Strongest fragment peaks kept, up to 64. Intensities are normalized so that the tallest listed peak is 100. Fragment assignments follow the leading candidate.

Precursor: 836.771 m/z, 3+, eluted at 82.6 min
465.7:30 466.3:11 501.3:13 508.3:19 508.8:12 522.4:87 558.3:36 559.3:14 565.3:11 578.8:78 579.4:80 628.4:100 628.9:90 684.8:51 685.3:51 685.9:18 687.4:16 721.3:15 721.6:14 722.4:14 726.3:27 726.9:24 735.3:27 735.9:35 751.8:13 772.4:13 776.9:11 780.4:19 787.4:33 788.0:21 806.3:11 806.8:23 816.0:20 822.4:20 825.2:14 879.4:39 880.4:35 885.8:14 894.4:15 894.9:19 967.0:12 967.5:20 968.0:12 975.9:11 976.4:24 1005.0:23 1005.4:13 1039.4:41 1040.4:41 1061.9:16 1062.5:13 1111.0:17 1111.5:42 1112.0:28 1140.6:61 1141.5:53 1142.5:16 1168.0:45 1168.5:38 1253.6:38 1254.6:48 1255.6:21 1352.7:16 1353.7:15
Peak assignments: 501.3 y4 | 558.3 y5 | 721.3 y6 | 822.4 y7 | 879.4 y8 | 1039.4 y9 | 1140.6 y10 | 1253.6 y11 | 1352.7 y12 | 465.7 b6^2+ | 522.4 b7^2+ | 578.8 b8^2+ | 628.4 b9^2+ | 685.3 b10^2+ | 735.9 b11^2+ | 894.9 b14^2+ | 976.4 b15^2+ | 1005.0 b16^2+ | 1061.9 b17^2+ | 1111.5 b18^2+ | 1168.0 b19^2+ | 967.0 b15-18^2+ | 508.3 a2 | 726.3 b4-18 or b11-18^2+ | 559.3 y5 isotope | 1141.5 y10 isotope | 1353.7 y12 isotope
Hits:
1. [+304.2071]-AC[+57.0215]HAEGLLVLTC[+57.0215]GTYGNVLR	0.99
Share of listed intensity explained: 52%
Cleavages seen: 14 of 19
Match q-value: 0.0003

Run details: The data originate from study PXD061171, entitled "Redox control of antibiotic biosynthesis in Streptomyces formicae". The sample under study is from Streptomyces formicae. Digestion enzyme: trypsin. Spectra were recorded on Orbitrap Eclipse using CID fragmentation. Fragment masses are of low resolution, good to about 0.5 m/z.